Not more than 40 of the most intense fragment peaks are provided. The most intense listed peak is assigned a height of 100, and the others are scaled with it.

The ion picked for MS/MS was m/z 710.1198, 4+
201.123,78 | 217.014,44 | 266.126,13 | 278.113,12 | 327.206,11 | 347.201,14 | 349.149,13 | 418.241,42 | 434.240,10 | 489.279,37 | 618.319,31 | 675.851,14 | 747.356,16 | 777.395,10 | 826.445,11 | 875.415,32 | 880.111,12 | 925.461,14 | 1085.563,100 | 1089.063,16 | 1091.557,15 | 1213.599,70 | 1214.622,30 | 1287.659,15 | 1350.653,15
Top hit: TVIGYGAPTKGGTNAVHGAPLGAEEAAATR, very likely, 90%
Modified residues: none | Elemental formula: C122H197N37O41 | Calculated mass: 2836.4468 Da | Precursor mass error: +1.2 ppm | Bond coverage: 11 of 29 | From protein: Transketolase (tkt, Q8DW01) | Taxon: Streptococcus mutans | Observed mass: 2836.450 Da | Stretches of unproven order: T1-V2, I3-K10, G11-V16, G18-A19, P20-L21, G22-A23, A28-R30
Assignments:
201.123,78 "b2+" | 217.014,44 "?" | 266.126,13 "internal-HGA" | 278.113,12 "internal-GYG" | 327.206,11 "?" | 347.201,14 "y3+" | 349.149,13 "internal-GYGA" | 418.241,42 "y4+" | 434.240,10 "?" | 489.279,37 "y5+" | 618.319,31 "y6+" | 675.851,14 "y14++" | 747.356,16 "y7+" | 777.395,10 "?" | 826.445,11 "?" | 875.415,32 "y9+" | 880.111,12 "?" | 925.461,14 "y20++" | 1085.563,100 "y11+" | 1089.063,16 "?" | 1091.557,15 "?" | 1213.599,70 "y13+" | 1214.622,30 "?" | 1287.659,15 "?" | 1350.653,15 "y14+"

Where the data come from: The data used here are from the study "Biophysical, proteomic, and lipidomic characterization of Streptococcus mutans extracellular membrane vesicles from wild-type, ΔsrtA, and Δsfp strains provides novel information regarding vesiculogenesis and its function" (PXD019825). Biological source: Streptococcus mutans serotype C. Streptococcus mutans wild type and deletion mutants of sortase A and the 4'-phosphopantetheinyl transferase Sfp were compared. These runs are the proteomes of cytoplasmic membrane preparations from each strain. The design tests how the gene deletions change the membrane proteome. The protease here was trypsin. Analysis was carried out on Q Exactive HF.